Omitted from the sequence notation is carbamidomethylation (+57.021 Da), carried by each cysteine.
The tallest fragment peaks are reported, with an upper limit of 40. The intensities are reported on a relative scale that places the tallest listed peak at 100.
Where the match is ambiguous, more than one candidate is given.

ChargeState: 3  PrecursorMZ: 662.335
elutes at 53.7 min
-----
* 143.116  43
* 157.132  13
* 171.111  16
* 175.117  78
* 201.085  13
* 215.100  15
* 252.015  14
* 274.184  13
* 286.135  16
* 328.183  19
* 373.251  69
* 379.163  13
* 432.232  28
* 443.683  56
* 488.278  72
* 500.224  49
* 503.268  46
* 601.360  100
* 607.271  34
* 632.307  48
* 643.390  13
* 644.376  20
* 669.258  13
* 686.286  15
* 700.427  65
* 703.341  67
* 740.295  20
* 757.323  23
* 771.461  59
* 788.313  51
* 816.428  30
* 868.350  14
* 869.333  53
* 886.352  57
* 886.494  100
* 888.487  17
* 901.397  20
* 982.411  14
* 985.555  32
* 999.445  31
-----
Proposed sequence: (+42.01)-GHYTEGAELVDAVLDVVR (0.99)
Cleavages seen: 9 of 17
What each peak is:
- 886.494: y8
- 601.360: y5
- 175.117: y1
- 488.278: y4
- 373.251: y3
- 700.427: y6
- 771.461: y7
- 869.333: b8-18
- 143.116: int AV-28
- 985.555: y9
- 740.295: b7-18
- 328.183: int LVD
- 171.111: int AV
- 286.135: int VDA
- 215.100: int VD
- 982.411: b9-18
- 274.184: y2
- 669.258: b6-18
- 201.085: int AE

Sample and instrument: The analysed material came from Homo sapiens. Cleaved with trypsin. Fragmentation was done with HCD.